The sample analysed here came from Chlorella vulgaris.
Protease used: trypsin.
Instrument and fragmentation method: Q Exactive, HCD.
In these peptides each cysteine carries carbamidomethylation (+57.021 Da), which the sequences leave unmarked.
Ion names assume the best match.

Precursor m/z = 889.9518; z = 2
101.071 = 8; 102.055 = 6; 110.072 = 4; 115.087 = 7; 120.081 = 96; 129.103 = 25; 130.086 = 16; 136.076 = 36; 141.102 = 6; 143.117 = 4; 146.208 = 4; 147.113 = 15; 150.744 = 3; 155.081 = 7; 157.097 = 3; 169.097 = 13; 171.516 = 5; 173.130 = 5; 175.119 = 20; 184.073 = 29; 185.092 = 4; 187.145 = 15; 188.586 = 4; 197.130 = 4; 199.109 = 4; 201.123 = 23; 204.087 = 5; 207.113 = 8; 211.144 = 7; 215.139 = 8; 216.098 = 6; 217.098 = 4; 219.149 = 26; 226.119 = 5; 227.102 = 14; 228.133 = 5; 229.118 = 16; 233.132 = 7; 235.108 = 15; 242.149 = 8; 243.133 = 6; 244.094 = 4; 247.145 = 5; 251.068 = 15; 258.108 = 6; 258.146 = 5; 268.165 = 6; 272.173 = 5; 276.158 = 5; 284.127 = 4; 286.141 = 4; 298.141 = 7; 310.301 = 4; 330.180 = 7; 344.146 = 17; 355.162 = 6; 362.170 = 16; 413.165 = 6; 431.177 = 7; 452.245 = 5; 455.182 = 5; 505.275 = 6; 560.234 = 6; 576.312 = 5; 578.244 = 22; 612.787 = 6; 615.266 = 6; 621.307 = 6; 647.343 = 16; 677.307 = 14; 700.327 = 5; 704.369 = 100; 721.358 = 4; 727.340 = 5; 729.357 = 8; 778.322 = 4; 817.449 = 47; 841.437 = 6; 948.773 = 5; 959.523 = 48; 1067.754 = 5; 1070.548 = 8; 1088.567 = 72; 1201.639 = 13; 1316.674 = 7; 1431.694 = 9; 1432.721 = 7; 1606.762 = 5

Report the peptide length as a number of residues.
18 residues.

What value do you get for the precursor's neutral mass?
The m/z less the proton mass (1.00728), all multiplied by 2, is 1777.889 Da.

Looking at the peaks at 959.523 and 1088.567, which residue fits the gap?
Gap: 129.044 | Match: glutamate (E) | Residue mass: 129.043

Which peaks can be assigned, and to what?
175.12 [y1+]; 505.28 [y5+]; 576.31 [y6+]; 647.34 [y7+]; 704.37 [y8+]; 817.45 [y9+]; 959.52 [y11+]; 1088.57 [y12+]; 1201.64 [y13+]; 1316.67 [y14+]; 1431.69 [y15+]; 235.11 [b2+]; 578.24 [b5+]; 1070.55 [y12-H2O+]; 217.10 [b2-H2O+]; 330.18 [b3-H2O+]; 560.23 [b5-H2O+]; 207.11 [a2+]; 201.12 [int. SL]; 215.14 [int. IE-CO]; 229.12 [int. LD]; 242.15 [int. AIG]; 243.13 [int. IE]; 344.15 [int. LDD]; 431.18 [int. SLDD]; 102.06 [imm. E]; 120.08 [imm. F]

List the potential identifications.
1. FSLDDIEAAIGAATSAAR: 99%